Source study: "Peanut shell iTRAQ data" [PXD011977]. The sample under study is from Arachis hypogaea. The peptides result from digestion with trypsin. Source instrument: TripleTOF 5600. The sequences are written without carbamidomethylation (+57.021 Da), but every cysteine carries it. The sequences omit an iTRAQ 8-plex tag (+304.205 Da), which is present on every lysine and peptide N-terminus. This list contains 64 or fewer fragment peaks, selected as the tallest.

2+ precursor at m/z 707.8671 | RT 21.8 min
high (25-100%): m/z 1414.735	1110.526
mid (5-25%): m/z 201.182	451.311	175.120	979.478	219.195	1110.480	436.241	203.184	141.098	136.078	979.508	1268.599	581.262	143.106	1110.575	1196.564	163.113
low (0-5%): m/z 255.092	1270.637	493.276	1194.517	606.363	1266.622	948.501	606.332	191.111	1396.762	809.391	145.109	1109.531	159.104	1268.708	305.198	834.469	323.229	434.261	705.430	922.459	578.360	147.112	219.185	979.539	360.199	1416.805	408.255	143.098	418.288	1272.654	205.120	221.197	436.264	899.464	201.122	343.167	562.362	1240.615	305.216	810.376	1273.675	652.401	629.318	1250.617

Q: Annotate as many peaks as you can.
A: 175.120 [y1] | 581.262 [y4] | 809.391 [y6] | 922.459 [y7] | 979.478 [y8] | 493.276 [b2] | 606.363 [b3] | 705.430 [b4] | 834.469 [b5] | 948.501 [b6] | 1240.615 [b8] | 408.255 [a1] | 578.360 [a3] | 1414.735 [precursor] | 136.078 [Imm-Y]

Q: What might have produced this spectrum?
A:
#1 MGIVENYER (prob. 0.99)

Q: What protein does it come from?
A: Ubiquitin-like modifier-activating enzyme 5 (Ahy_B09g094609, A0A444XBY6), residues 74 to 82 (shared; other genes: 1).

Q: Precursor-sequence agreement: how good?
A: Computed m/z 707.8687, giving -2.3 ppm error.